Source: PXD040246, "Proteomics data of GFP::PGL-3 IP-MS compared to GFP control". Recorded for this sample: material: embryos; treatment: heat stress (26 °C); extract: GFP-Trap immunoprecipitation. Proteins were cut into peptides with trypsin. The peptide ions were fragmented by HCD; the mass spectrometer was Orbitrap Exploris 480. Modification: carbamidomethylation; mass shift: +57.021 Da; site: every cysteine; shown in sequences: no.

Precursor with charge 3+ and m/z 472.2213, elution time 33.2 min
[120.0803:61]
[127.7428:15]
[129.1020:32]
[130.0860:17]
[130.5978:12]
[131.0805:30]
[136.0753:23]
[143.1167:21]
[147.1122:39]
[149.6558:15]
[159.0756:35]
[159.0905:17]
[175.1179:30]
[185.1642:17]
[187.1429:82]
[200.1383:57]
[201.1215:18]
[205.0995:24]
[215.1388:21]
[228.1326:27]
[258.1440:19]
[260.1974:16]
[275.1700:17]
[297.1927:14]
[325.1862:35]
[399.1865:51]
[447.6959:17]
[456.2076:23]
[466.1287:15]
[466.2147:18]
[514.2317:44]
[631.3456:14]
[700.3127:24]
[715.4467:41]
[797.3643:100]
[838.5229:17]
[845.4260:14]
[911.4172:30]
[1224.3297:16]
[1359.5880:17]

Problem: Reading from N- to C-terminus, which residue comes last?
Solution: Arginine, R.

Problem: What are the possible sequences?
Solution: GTMTLNPWHSDR (prob. 0.99)

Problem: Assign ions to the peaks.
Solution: 131.0805 = a2 | 159.0756 = b2 | 159.0905 = imm W | 175.1179 = y1 | 325.1862 = LNP internal | 399.1865 = y6++ | 447.6959 = y7-NH3++ | 456.2076 = y7++ | 466.2147 = precursor-H2O+++ | 514.2317 = y4 | 700.3127 = y5 | 797.3643 = y6

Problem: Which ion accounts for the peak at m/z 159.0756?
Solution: The peak at m/z 159.0756 is b2: the first 2 residues (GT), charge 1+.

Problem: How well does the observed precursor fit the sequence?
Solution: The expected m/z is 472.2226, making the error -2.7 ppm.